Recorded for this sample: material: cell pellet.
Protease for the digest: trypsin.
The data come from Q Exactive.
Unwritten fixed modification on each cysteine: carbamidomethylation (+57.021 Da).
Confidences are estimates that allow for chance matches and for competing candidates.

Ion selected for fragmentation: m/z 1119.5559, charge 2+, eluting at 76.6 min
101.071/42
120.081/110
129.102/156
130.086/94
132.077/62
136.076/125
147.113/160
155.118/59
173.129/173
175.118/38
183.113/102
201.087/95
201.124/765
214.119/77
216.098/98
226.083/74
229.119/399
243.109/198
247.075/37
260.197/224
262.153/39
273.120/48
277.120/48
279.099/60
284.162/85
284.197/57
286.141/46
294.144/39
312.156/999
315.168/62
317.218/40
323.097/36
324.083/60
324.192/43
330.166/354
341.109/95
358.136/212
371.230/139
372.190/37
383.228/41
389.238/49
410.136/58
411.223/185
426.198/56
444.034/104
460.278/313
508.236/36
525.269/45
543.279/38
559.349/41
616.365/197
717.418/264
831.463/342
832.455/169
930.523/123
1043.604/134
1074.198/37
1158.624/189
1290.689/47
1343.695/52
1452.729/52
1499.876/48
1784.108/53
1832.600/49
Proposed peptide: DLTVNQDYMDLVNTGVAELK, 99%
Monoisotopic mass: 2237.0886 Da | Precursor mass error: +3.9 ppm | Bond coverage: 15 of 19 | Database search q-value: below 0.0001 | Protein: Lipoprotein (HMPREF9195_01444, A0AA87NQL0) | Observed mass: 2237.097 Da | Stretches of unproven order: D1-L2, V4-N5, Q6-D7, Y8-M9
Identified fragments: 101.07: imm Q, 129.10: y1-18, 130.09: y1-17, 136.08: imm Y, 147.11: y1, 201.09: AE internal, 201.12: a2, 214.12: VN internal, 216.10: NT internal, 229.12: b2, 243.11: NQ internal, 247.08: MD internal, 260.20: y2, 273.12: NTG internal, 279.10: DY internal, 312.16: b3-18, 315.17: TVN internal, 330.17: b3, 358.14: NQD internal, 371.23: y3-18, 372.19: VNTG internal, 389.24: y3, 410.14: DYM internal, 411.22: b4-18, 460.28: y4, 525.27: b5-18, 543.28: b5, 559.35: y5, 616.37: y6, 717.42: y7, 831.46: y8, 930.52: y9, 1043.60: y10, 1158.62: y11, 1452.73: y13